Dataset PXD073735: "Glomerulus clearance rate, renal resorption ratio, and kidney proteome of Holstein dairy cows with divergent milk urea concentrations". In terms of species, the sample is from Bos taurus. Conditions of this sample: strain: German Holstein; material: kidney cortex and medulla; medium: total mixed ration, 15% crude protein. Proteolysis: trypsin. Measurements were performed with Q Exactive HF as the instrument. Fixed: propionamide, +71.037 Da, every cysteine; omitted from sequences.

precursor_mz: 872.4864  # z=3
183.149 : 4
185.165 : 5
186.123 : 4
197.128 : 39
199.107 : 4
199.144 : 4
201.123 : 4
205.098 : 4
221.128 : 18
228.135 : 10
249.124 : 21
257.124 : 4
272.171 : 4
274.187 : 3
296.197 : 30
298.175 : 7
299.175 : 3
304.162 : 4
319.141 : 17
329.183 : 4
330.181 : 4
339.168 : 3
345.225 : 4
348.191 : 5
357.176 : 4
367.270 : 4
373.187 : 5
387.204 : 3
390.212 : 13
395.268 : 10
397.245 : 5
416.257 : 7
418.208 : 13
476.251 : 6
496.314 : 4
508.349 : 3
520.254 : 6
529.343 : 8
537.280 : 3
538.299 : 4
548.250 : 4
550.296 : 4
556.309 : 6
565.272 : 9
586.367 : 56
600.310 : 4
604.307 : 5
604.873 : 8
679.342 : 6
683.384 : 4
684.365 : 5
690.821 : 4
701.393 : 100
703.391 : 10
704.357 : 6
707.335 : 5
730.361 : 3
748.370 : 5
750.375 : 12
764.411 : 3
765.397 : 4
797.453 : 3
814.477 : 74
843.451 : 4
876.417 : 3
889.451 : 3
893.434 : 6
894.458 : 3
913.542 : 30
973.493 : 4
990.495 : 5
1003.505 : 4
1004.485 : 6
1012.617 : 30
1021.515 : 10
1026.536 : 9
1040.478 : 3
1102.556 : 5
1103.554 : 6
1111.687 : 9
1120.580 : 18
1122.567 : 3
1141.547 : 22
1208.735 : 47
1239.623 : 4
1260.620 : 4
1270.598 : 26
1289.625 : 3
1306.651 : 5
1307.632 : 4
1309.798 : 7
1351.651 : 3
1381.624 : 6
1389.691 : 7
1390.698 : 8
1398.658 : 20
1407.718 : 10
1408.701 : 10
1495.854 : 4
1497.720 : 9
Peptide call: FGNVFSLQQVWTPVVVLN[+0.9840]GLAAVR [very strong, 99%]
Mods: deamidation on N18
Chemical formula: C123H191N31O32
Monoisotopic mass: 2614.4271 Da
Explained intensity: 70%
Bonds covered: 20 of 23
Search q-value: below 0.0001
Fragment annotation: int(PV) 197.128; int(TP) 199.107; int(VV) 199.144; int(SL) 201.123; b2 205.098; int(QV) 228.135; int(QQ) 257.124; y2 274.187; int(PVV) 296.197; int(TPV) 298.175; b3 319.141; int(SLQ) 329.183; int(FSL-H2O) 330.181; y3 345.225; int(FSL) 348.191; int(N[+0.9840]GLA) 357.176; int(VWT) 387.204; a4 390.212; int(PVVV) 395.268; int(TPVV) 397.245; y4 416.257; b4 418.208; int(FSLQ) 476.251; int(PVVVL) 508.349; y5 529.343; a5 537.280; b5-NH3 548.250; b5 565.272; y6 586.367; y12++ 604.873; y7-NH3 684.365; y7 701.393; b7-NH3 748.370; b7 765.397; y8-NH3 797.453; y8 814.477; b8-NH3 876.417; b8 893.434; y9 913.542; b9-H2O 1003.505; b9-NH3 1004.485; y10 1012.617; b9 1021.515; b10-H2O 1102.556; b10-NH3 1103.554; y11 1111.687; b10 1120.580; y12 1208.735; b11-NH3 1289.625; b11 1306.651; y13 1309.798; b12-H2O 1389.691; b12-NH3 1390.698; b12 1407.718; y14 1495.854